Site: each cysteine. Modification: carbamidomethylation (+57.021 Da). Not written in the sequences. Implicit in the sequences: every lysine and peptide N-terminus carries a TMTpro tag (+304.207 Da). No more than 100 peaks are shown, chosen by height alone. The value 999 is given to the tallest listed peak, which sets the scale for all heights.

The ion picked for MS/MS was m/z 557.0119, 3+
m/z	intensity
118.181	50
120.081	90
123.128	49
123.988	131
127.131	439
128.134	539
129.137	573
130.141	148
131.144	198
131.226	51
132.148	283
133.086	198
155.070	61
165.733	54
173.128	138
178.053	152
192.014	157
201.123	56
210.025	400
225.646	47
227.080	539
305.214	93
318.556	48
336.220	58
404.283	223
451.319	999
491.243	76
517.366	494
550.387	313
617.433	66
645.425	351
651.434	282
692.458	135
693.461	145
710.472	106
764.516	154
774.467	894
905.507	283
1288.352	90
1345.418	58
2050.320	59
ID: VLQEMLTVK
Assignment confidence: confident, 99%
Competing matches: nothing close
Mods: only the fixed ones | Calculated monoisotopic mass: 1668.0141 Da | Mass error: -0.1 ppm | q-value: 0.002 | Neutral mass: 1668.014 Da | Specificity: one end was not made by the enzyme | Residues the ladder does not order: none
What each peak is: y1 at 451.32, y2 at 550.39, y3 at 651.43, y4 at 764.52, b1 at 404.28, b2 at 517.37, b3 at 645.43, b4 at 774.47, b5 at 905.51, a3 at 617.43, internal-TV-CO at 173.13, internal-TV at 201.12, intact tag at 305.21, reporter at 127.13, reporter at 128.13, reporter at 129.14, reporter at 130.14, reporter at 131.14, reporter at 132.15

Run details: For digestion, trypsin was used. Spectrometer: Orbitrap Exploris 480. These are deconvoluted peaks, so an ion of higher charge, the precursor included, can appear at its 1+ m/z.